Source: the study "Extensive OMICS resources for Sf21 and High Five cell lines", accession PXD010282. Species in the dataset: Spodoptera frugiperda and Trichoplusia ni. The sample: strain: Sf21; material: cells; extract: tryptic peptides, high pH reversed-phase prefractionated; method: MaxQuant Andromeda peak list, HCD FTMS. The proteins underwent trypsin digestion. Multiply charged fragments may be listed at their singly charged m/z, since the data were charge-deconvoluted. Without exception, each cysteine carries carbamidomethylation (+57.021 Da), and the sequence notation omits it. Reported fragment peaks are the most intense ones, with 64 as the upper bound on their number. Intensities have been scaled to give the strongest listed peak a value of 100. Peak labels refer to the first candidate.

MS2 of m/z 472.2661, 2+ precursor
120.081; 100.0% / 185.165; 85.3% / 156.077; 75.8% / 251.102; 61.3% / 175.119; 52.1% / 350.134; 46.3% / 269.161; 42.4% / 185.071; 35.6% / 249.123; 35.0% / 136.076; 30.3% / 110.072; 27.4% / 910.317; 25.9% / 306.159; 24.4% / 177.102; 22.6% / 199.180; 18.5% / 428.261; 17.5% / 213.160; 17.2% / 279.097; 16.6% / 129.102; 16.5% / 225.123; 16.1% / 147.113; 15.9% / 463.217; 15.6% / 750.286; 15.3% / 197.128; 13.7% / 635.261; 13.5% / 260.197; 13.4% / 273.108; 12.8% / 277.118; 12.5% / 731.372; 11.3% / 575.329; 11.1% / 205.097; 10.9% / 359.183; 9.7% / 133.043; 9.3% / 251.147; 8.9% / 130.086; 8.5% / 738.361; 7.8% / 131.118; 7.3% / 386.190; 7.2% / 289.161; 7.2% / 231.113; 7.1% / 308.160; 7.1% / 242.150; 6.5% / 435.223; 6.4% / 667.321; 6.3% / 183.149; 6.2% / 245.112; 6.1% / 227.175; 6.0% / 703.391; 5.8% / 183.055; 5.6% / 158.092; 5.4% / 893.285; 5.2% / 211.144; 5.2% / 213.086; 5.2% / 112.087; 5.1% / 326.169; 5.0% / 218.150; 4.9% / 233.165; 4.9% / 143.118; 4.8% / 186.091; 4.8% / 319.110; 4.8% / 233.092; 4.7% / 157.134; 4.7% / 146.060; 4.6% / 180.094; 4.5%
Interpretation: not identified
Precursor neutral mass: 942.518 Da